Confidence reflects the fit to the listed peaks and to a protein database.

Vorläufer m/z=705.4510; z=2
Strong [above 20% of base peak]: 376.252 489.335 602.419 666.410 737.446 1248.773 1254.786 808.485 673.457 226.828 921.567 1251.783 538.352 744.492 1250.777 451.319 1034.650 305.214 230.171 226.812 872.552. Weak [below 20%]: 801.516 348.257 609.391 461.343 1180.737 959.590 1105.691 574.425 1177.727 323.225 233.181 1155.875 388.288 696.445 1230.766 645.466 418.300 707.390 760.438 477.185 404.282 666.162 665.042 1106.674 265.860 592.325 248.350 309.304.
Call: [+304.2071]-AILAAGASK[+304.2071] [0.99]
Modified residues: a TMTpro tag on the N-terminus and a TMTpro tag on K9; Monoisotopic mass: 1408.8899 Da; Intensity explained: 67%; Bonds covered: 8 of 8; Protein's organism: Bdellovibrio bacteriovorus; Observed mass: 1408.887 Da; Order not shown by the fragments: none
Interpreted peaks: tag ion (305.21), a1 (348.26), b1 (376.25), y1 (451.32), a2 (461.34), b2 (489.34), y2 (538.35), a3 (574.43), b3 (602.42), y3 (609.39), a4 (645.47), y4 (666.41), b4 (673.46), precursor-H2O++ (696.45), y5 (737.45), b5 (744.49), b6 (801.52), y6 (808.49), b7 (872.55), y7 (921.57), b8 (959.59), y8 (1034.65)

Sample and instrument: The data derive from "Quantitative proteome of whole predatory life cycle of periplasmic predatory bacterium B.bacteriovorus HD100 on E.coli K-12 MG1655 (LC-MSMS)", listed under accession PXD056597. This sample is of Bdellovibrio bacteriovorus HD100 origin. Proteolysis was carried out with trypsin. Analysis was carried out on Orbitrap Fusion Lumos.